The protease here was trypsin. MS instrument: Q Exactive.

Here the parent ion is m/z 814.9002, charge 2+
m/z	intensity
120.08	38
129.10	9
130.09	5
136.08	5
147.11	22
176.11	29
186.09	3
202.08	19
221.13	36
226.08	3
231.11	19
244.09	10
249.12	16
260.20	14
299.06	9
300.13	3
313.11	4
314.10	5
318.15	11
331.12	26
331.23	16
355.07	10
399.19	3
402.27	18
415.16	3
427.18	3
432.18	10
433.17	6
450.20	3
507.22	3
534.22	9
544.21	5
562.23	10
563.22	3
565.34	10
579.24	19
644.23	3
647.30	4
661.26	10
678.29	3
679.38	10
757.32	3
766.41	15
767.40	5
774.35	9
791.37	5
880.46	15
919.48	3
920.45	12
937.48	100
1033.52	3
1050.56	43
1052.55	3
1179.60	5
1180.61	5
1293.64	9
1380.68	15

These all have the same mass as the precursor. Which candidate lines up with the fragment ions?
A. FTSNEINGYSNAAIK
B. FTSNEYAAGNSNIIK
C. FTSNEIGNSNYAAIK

C, that is, FTSNEIGNSNYAAIK.

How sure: 99%
Peaks accounted for: y1 = 147.11, y2 = 260.20, y3 = 331.23, y4 = 402.27, y5 = 565.34, y6 = 679.38, y7 = 766.41, y8 = 880.46, y9 = 937.48, y10 = 1050.56, y11 = 1179.60, y12 = 1293.64, y13 = 1380.68, b2 = 249.12, b4 = 450.20, b5 = 579.24, y1-H2O = 129.10, y1-NH3 = 130.09, y9-NH3 = 920.45, b2-H2O = 231.11, b3-H2O = 318.15, b4-NH3 = 433.17, a2 = 221.13, int SN = 202.08, int NE-H2O = 226.08, int NE = 244.09, int SNE-H2O = 313.11, int SNE = 331.12, imm. F = 120.08, imm. Y = 136.08, y11 isotope = 1180.61